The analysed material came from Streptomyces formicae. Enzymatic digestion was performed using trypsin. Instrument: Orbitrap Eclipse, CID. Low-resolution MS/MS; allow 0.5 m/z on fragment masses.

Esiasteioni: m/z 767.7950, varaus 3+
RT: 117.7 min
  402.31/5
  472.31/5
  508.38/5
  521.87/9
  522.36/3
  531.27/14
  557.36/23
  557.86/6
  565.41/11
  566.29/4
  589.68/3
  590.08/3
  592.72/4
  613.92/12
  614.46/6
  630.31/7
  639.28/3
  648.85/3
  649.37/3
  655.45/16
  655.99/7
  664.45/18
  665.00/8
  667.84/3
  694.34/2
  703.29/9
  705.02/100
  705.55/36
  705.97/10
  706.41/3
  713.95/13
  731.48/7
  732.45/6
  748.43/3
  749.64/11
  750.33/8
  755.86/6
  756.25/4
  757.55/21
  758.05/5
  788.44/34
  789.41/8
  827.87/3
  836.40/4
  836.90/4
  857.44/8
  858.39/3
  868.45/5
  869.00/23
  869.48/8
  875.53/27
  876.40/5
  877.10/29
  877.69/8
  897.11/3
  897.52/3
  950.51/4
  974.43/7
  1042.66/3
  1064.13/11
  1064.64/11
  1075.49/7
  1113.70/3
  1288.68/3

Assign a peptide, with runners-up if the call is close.
[TMTpro]-LLVAELVALTVSGTVENLR (0.99)

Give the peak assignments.
402.31 is y3; 521.87 is b7^2+; 531.27 is y4; 557.36 is b8^2+; 613.92 is b9^2+; 655.45 is b10-18^2+; 664.45 is b10^2+; 705.02 is b11-18^2+; 713.95 is b11^2+; 731.48 is y6; 757.55 is b12^2+; 788.44 is y7; 789.41 is y7 isotope; 857.44 is y8-18; 875.53 is y8; 876.40 is y8 isotope; 877.10 is b15-18^2+ or y17-18^2+; 974.43 is y9; 1042.66 is b7; 1064.13 is b18^2+; 1075.49 is y10; 1113.70 is b8